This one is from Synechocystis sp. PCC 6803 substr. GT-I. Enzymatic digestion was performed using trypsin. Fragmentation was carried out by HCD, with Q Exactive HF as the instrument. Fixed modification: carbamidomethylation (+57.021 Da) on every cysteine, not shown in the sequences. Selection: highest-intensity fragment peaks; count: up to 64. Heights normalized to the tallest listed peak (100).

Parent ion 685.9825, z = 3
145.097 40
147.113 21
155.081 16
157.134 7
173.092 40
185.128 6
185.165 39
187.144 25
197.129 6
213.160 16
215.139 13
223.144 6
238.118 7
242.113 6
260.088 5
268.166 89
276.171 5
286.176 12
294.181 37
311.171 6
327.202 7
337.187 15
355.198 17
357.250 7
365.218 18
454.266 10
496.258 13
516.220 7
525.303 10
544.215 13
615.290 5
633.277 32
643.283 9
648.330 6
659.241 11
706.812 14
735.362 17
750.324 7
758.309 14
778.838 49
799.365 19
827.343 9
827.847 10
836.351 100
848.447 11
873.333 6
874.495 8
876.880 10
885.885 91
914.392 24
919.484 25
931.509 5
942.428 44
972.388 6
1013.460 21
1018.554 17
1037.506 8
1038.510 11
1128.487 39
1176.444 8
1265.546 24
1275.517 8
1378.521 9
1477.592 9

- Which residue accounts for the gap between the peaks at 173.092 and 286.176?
  The step is 113.084; leucine or isoleucine (L/I) has residue mass 113.084 and matches it.

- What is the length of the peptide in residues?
  19 residues.

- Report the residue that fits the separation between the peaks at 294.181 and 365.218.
  The gap equals 71.037 and corresponds to alanine (A), which has a residue mass of 71.037.

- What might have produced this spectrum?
  ATLVDGSFHDVDSSEMAFK (prob. 99%)

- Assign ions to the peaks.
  [(147.113, "y1+"), (294.181, "y2+"), (365.218, "y3+"), (496.258, "y4+"), (799.365, "y7+"), (914.392, "y8+"), (1013.460, "y9+"), (1128.487, "y10+"), (1265.546, "y11+"), (633.277, "y11++"), (706.812, "y12++"), (750.324, "y13++"), (778.838, "y14++"), (836.351, "y15++"), (885.885, "y16++"), (942.428, "y17++"), (173.092, "b2+"), (286.176, "b3+"), (276.171, "y2-H2O+"), (827.343, "y15-H2O++"), (876.880, "y16-H2O++"), (155.081, "b2-H2O+"), (268.166, "b3-H2O+"), (145.097, "a2+"), (185.165, "int. LV-CO"), (187.144, "int. TL-CO"), (197.129, "int. TL-H2O"), (213.160, "int. LV"), (215.139, "int. TL"), (260.088, "int. DGS"), (827.847, "y15-H2O++ iso1")]